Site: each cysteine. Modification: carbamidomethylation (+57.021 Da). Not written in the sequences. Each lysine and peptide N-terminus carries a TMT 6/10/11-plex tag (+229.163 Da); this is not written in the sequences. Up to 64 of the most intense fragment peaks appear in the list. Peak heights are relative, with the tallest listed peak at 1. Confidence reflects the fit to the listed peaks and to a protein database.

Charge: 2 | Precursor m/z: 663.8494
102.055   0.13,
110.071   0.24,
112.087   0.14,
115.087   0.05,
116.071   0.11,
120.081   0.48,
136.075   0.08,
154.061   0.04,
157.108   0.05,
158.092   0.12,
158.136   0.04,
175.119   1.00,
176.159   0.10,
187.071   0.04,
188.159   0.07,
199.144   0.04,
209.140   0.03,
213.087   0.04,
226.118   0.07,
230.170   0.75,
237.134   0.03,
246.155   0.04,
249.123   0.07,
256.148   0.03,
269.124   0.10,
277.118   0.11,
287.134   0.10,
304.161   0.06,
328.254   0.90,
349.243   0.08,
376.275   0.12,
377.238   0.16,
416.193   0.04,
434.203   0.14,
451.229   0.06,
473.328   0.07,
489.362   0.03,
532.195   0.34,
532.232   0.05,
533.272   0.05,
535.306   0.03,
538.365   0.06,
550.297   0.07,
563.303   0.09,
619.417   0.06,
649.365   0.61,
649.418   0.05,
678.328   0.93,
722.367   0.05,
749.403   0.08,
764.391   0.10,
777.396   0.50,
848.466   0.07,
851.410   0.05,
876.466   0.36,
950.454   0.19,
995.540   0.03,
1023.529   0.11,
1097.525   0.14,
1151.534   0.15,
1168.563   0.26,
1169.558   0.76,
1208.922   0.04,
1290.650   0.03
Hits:
1. FGEDVVFER [99%]
Mods: only the fixed ones
Elemental formula: C58[13C]4H92N13[15N]O18
Precursor error: +1.8 ppm
Bonds covered: 7 of 8
Neutral mass: 1325.684 Da
Stretches of unproven order: G2-E3
Peak annotations:
- 175.119: y1
- 304.161: y2
- 451.229: y3
- 550.297: y4
- 649.365: y5
- 764.391: y6
- 950.454: y8
- 377.238: b1
- 563.303: b3
- 678.328: b4
- 777.396: b5
- 876.466: b6
- 1023.529: b7
- 157.108: y1-18
- 158.092: y1-17
- 287.134: y2-17
- 434.203: y3-17
- 533.272: y4-17
- 349.243: a1
- 535.306: a3
- 749.403: a5
- 848.466: a6
- 995.540: a7
- 187.071: internal-GE
- 199.144: internal-VV
- 249.123: internal-FE-28
- 277.118: internal-FE
- 102.055: immonium E
- 112.087: immonium R-17
- 120.081: immonium F
- 230.170: cleaved tag

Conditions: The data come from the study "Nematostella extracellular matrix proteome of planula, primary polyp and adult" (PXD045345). The sample was taken from Nematostella vectensis. Sample conditions: material: decellularized mesoglea (extracellular matrix). Digestion enzyme: trypsin. Tandem mass spectra were obtained on Q Exactive.